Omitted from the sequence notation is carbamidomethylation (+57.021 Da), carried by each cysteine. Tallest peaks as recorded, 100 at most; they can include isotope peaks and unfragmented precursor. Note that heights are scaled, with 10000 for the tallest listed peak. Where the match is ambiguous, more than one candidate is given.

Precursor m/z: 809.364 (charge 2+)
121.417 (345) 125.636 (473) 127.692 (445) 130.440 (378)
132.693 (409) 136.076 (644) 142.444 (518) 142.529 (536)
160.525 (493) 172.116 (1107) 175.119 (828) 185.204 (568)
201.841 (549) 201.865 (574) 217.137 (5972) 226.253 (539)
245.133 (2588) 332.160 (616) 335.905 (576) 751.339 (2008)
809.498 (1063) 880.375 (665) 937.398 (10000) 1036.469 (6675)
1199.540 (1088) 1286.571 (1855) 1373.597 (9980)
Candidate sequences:
* MISSYVGENGEFER (near certain, 99%)
Elemental formula: C69H104N18O25S
Calculated mass: 1616.7141 Da
Cleavages seen: 8 of 13
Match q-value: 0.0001
Species: Trichoplusia ni
Order not fixed by the main ion series: M1-I2, N9-E13
Peak annotations: 937.398 = y8, 1373.597 = y12, 1036.469 = y9, 217.137 = a2, 245.133 = b2, 751.339 = y6, 1286.571 = y11, 1199.540 = y10, 175.119 = y1, 880.375 = y7, 136.076 = immonium Y, 332.160 = b3

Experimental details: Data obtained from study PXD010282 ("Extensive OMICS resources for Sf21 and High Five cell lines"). The study covers Spodoptera frugiperda and Trichoplusia ni. Sample conditions: strain: High Five; material: cells; extract: tryptic peptides, high pH reversed-phase prefractionated; method: MaxQuant Andromeda peak list, HCD FTMS. Proteins were cut into peptides with trypsin. Where isotope peaks gave a fragment's charge, it was converted to its singly charged m/z.